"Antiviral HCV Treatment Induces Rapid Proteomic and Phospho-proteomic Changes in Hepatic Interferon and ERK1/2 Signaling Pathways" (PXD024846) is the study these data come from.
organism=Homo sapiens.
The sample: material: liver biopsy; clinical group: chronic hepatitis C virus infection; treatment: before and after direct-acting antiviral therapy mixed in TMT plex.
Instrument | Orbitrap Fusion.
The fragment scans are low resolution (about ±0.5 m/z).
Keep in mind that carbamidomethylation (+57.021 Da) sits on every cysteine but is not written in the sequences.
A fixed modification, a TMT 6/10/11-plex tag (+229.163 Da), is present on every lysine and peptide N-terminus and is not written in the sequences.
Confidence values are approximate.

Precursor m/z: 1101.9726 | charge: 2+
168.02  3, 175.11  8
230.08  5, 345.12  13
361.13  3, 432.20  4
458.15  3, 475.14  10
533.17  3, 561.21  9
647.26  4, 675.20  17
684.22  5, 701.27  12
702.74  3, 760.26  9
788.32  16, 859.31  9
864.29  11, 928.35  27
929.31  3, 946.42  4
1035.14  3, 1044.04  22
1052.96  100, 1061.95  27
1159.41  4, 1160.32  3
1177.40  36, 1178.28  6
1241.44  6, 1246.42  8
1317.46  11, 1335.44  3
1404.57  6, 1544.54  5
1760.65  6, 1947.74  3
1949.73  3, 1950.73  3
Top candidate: DSENLAS(+79.97)PSEYPENGER (0.55) / DSENLASPS(+79.97)EYPENGER (0.45)
The peaks do not settle the modification site.
Source protein: Nuclear pore complex protein Nup98-Nup96 (NUP98, P52948); Protein's organism: Homo sapiens
Fragment assignments for the first candidate:
y1	175.11
y3	361.13
y4	475.14
y6	701.27
y7	864.29
y10	1177.40
b1	345.12
b2	432.20
b3	561.21
b4	675.20
b5	788.32
b6	859.31
y4-17	458.15
y6-17	684.22
y10-18	1159.41
y11-98	1246.42
y12-98	1317.46
y14-98	1544.54
y16-98	1760.65
b7-98	928.35
b10-98	1241.44
b11-98	1404.57
a3	533.17
a4	647.26
a5	760.26
parent-98(2+)	1052.96
b7-98 M+1	929.31
y10 M+1	1178.28